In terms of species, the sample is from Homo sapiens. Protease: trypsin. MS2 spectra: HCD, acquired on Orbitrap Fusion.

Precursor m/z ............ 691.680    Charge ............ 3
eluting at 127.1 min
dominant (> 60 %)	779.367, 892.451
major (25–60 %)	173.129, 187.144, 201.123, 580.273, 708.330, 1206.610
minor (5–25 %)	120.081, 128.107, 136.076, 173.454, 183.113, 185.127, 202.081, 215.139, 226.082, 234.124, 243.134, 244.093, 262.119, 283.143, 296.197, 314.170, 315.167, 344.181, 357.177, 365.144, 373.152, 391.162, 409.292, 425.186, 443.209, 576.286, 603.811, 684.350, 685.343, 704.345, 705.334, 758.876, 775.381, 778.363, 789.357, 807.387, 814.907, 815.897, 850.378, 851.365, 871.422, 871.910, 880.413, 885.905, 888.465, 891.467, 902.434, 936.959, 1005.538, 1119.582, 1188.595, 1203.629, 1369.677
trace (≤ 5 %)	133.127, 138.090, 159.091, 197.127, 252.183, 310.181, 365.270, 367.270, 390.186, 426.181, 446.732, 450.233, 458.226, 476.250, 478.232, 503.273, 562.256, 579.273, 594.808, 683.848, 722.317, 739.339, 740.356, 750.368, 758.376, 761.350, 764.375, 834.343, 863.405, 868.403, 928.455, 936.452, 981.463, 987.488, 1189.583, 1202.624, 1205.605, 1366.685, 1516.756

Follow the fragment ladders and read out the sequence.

From precursor m/z 691.680 and charge 3+, the neutral mass comes to 2072.018 Da.

y series, C-terminal residue first, counted from water plus a proton (19.018):
y1 185.127: +166.109 = R(+10.01)
y2 314.170: +129.043 = E
y3 443.209: +129.039 = E
y4 580.273: +137.064 = H
y5 708.330: +128.057 = Q
y6 779.367: +71.037 = A
y7 892.451: +113.084 = L/I
y8 1005.538: +113.087 = L/I
y9 1119.582: +114.044 = N
y10 1206.610: +87.028 = S
y11 1369.677: +163.067 = Y
y12 1516.756: +147.079 = F
End of the y ladder to MH+: 556.27 = residues left unassigned

The steps fix <556.27>FYSNLLAQHEER[Label:13C(6)15N(4)], where a mass stands for residues that they leave open. L stands for leucine or isoleucine, which have the same mass.

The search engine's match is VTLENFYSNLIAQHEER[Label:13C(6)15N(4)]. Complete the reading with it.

VTLEN accounts for the 556.27 gap (calc. 556.286).
Its calculated mass is 2072.020 Da, and the precursor gives 2072.018.

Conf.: 99%
Peaks accounted for: 120.081 -> immonium F | 136.076 -> immonium Y | 173.129 -> a2 | 183.113 -> b2-H2O | 185.127 -> y1 | 187.144 -> internal-TL-CO | 197.127 -> internal-TL-H2O | 201.123 -> b2 | 202.081 -> internal-SN | 215.139 -> internal-TL | 226.082 -> internal-EN-H2O | 234.124 -> internal-NF-CO | 243.134 -> internal-LE | 244.093 -> internal-EN | 262.119 -> internal-NF | 296.197 -> b3-H2O | 314.170 -> y2 | 315.167 -> internal-SNL | 344.181 -> internal-TLE | 357.177 -> internal-LEN | 365.144 -> internal-YSN | 373.152 -> internal-ENF-H2O | 390.186 -> y6^2 | 391.162 -> internal-ENF | 425.186 -> internal-NFY | 426.181 -> y3-NH3 | 443.209 -> y3 | 446.732 -> y7^2 | 458.226 -> internal-TLEN | 478.232 -> internal-YSNL | 503.273 -> y8^2 | 562.256 -> y4-H2O | 580.273 -> y4 | 594.808 -> y10-H2O^2 | 603.811 -> y10^2 | 685.343 -> y11^2 | 708.330 -> y5 | 750.368 -> y12-NH3^2 | 758.876 -> y12^2 | 761.350 -> y6-H2O | 779.367 -> y6 | 815.897 -> y13^2 | 871.422 -> b15-H2O^2 | 880.413 -> y14^2 | 892.451 -> y7 | 928.455 -> y15-NH3^2 | 936.452 -> b8-H2O | 936.959 -> y15^2 | 987.488 -> y16^2 | 1005.538 -> y8 | 1119.582 -> y9 | 1188.595 -> y10-H2O | 1189.583 -> y10-NH3 | 1206.610 -> y10 | 1369.677 -> y11 | 1516.756 -> y12